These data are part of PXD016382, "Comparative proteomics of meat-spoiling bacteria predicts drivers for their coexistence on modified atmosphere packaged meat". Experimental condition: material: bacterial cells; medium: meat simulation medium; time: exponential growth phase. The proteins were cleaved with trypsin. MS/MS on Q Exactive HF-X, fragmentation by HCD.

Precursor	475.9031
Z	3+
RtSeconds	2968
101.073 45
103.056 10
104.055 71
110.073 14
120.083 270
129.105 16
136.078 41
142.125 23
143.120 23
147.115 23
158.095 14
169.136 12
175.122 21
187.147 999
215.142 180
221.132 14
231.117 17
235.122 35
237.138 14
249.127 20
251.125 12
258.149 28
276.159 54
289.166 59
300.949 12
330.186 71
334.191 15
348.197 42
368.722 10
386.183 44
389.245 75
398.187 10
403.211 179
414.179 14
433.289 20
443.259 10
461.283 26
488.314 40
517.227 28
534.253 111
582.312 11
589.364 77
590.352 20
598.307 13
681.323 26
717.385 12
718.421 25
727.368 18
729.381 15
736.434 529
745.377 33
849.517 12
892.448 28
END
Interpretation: YPHVTFFMNGGR
P(correct): 0.99
Close rivals: none close
PTMs: none; Formula: C66H92N18O16S; Calculated mass: 1424.6659 Da; Error: +15.1 ppm; Bonds covered: 7 of 11; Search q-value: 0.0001
Identified fragments:
- 104.055: Imm-M
- 110.073: Imm-H
- 120.083: Imm-F
- 136.078: Imm-Y
- 158.095: y1-NH3
- 175.122: y1
- 289.166: y3
- 330.186: internal VTF-H2O
- 334.191: internal PHV
- 348.197: internal VTF
- 386.183: y4-NH3
- 398.187: b3
- 403.211: y4
- 517.227: y5-NH3
- 534.253: y5
- 582.312: internal PHVTF
- 598.307: b5
- 681.323: y6
- 717.385: a6
- 727.368: b6-H2O
- 729.381: internal PHVTFF
- 745.377: b6
- 892.448: b7